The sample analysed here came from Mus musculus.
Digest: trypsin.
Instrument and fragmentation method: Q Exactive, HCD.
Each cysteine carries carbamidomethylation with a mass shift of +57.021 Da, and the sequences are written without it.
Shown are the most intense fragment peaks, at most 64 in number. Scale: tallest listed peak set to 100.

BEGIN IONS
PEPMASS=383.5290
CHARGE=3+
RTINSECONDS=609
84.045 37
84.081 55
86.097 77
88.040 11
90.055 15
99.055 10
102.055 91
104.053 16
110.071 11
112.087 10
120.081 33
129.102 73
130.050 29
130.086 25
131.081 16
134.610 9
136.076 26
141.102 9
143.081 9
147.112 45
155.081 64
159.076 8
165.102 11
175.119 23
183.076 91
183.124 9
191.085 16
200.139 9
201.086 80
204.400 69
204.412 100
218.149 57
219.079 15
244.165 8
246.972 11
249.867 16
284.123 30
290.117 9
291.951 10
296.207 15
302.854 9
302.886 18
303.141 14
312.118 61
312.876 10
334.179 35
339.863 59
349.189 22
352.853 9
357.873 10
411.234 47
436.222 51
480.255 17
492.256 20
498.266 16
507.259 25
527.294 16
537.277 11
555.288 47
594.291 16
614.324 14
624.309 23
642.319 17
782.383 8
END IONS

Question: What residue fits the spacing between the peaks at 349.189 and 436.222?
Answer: Taking the difference yields 87.033, in agreement with serine (S), residue mass 87.032.

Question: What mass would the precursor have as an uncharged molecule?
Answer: 1147.565 Da, the result of (m/z minus 1.00728) times 3.

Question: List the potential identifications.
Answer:
1) [Delta:H(2)C(2)]-RLDSGSASMAK: 85%

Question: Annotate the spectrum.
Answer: 84.081 [Imm-K-NH3], 86.097 [Imm-L/I], 88.040 [Imm-D], 104.053 [Imm-M], 112.087 [Imm-R-NH3], 129.102 [y1-H2O], 130.086 [y1-NH3], 147.112 [y1], 183.124 [b1], 200.139 [y2-H2O], 218.149 [y2], 290.117 [internal ASM], 296.207 [b2], 349.189 [y3], 411.234 [b3], 436.222 [y4], 480.255 [b4-H2O], 498.266 [b4], 507.259 [y5], 527.294 [a5], 537.277 [b5-H2O], 555.288 [b5], 594.291 [y6], 614.324 [a6], 624.309 [b6-H2O], 642.319 [b6], 782.383 [b8-H2O]

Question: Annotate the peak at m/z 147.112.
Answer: The annotation at m/z 147.112 is y1, which stands for the last residue (K), charge 1+.